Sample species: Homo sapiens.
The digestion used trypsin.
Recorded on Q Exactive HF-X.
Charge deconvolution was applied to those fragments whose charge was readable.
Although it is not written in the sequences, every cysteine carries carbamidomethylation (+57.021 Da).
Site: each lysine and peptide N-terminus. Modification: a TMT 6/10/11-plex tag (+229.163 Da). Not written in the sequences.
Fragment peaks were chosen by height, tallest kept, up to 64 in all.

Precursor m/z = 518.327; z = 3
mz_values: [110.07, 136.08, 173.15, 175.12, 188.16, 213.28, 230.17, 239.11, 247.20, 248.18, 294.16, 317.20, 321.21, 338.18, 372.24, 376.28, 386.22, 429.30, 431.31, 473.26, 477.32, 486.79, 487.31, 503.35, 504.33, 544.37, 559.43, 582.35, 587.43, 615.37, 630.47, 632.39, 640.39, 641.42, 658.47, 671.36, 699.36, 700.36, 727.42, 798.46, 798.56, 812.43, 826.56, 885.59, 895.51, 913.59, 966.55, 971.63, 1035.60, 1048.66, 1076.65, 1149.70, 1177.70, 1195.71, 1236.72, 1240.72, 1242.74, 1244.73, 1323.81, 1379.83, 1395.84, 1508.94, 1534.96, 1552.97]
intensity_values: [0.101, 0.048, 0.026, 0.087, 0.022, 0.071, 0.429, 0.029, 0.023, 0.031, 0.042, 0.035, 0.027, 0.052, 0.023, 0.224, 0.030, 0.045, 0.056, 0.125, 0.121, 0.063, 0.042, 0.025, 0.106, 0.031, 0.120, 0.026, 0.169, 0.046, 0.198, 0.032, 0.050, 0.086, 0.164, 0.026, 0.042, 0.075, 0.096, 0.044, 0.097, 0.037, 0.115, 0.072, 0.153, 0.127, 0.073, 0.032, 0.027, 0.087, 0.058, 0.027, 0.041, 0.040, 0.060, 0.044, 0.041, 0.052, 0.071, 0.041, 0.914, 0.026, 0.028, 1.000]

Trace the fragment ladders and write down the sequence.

The 3+ precursor ion, m/z 518.327, has neutral mass 1551.959 Da.

Beginning at water plus a proton (19.018), read the y ions from the C-terminus:
y1 376.28: +357.26 = K(+229.16)
y2 477.32: +101.04 = T
y3 640.39: +163.07 = Y
y4 727.42: +87.03 = S
y5 798.46: +71.04 = A
y6 895.51: +97.05 = P
y7 966.55: +71.04 = A
Step from the final y ion to the whole peptide (MH+): 586.42 = K(+229.16) with the terminal +229.16

From the N-terminus, the b series, with one proton (1.007) as its origin:
b1 587.43: +586.42 = K(+229.16) with the terminal +229.16
b2 658.47: +71.04 = A
b4 826.56: +168.09 = a gap that may be A + P (this step gives no order)
b5 913.59: +87.03 = S
b6 1076.65: +163.06 = Y
b7 1177.70: +101.05 = T
From the end of the b ladder to the whole peptide (MH+, less water): 357.26 = K(+229.16)

The matched peptide reads KAPASYTK and has a calculated mass of 1551.959 Da.

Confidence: secure, 99%
Peak identities:
y1 376.28
y2 477.32
y3 640.39
y4 727.42
y5 798.46
y6 895.51
y7 966.55
b1 587.43
b2 658.47
b4 826.56
b5 913.59
b6 1076.65
b7 1177.70
a1 559.43
a2 630.47
a4 798.56
a5 885.59
a6 1048.66
a7 1149.70
p 1552.97
Y immonium 136.08
tag ion 230.17